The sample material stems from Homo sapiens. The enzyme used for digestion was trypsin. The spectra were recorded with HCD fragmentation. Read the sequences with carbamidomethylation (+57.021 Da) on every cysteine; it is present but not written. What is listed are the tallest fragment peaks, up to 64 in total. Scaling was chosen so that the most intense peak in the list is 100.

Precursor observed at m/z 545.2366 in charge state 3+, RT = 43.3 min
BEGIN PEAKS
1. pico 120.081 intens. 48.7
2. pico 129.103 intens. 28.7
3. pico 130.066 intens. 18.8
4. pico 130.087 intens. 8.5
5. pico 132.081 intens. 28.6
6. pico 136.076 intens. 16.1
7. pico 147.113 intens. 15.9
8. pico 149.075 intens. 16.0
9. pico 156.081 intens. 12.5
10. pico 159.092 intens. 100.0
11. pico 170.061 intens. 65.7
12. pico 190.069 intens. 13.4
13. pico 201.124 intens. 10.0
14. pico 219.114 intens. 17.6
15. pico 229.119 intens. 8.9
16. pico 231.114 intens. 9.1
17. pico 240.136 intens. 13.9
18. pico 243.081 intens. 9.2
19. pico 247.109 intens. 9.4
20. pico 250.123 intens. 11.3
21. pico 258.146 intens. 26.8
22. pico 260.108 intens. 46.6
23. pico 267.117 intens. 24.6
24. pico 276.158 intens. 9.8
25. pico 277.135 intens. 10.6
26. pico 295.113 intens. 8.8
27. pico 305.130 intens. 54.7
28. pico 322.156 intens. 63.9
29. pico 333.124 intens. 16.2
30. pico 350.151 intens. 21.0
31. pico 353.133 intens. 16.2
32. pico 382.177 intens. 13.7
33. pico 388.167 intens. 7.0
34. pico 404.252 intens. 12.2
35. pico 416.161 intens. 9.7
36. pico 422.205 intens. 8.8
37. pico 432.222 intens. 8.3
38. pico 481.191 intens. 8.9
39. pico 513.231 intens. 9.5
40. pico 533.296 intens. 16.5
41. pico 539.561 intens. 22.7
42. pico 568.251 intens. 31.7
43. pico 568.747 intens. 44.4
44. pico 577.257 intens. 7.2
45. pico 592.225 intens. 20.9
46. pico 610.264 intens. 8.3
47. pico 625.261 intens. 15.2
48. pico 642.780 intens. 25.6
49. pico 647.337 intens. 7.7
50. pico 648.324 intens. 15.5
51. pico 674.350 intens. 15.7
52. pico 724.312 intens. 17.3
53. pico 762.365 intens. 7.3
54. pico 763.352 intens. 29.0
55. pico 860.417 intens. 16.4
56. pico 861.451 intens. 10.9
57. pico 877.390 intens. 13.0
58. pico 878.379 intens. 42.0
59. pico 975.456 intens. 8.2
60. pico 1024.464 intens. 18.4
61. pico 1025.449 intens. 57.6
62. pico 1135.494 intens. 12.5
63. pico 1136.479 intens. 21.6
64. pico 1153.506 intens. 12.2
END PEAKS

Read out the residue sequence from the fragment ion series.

A precursor at m/z 545.2366 with charge 3+ means a neutral mass of 1632.688 Da.

From the C-terminus, the y series, with water plus one proton (19.018) as its origin:
y1 147.113: +128.095 = K
y2 276.158: +129.045 = maybe E
y3 404.252: +128.094 = K
y4 533.296: +129.044 = E
y5 648.324: +115.028 = D
y6 763.352: +115.028 = D
y7 878.379: +115.027 = D
y8 1025.449: +147.070 = F
y9 1153.506: +128.057 = Q
Between the last y ion and the whole peptide (MH+): 480.19 = a stretch that the mass alone does not identify

Here is the b series, read from the N-terminus and starting from a proton (1.007):
b2 350.151: +349.144 = a mass that would fit W + Y
b3 481.191: +131.040 = M

Sequence with mass gaps: [349.144]MQFDDDEK[129.045]K.

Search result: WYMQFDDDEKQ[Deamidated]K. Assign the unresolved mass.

349.144 = WY (calculated 349.143)
129.045 = Q[Deamidated] (calculated 129.043)
Total: 1632.677 Da calculated, 1632.688 Da from the precursor.

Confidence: 0.99
Assignments: 147.113 [y1+], 276.158 [y2+], 404.252 [y3+], 533.296 [y4+], 648.324 [y5+], 763.352 [y6+], 382.177 [y6++], 878.379 [y7+], 1025.449 [y8+], 513.231 [y8++], 1153.506 [y9+], 577.257 [y9++], 642.780 [y10++], 724.312 [y11++], 350.151 [b2+], 481.191 [b3+], 129.103 [y1-H2O+], 130.087 [y1-NH3+], 258.146 [y4-H2O++], 1135.494 [y9-H2O+], 1136.479 [y9-NH3+], 568.251 [y9-H2O++], 568.747 [y9-NH3++], 592.225 [b4-NH3+], 322.156 [a2+], 539.561 [precursor-NH3+++], 260.108 [internal MQ], 267.117 [internal YM-CO], 295.113 [internal YM], 120.081 [immonium F], 136.076 [immonium Y], 159.092 [immonium W]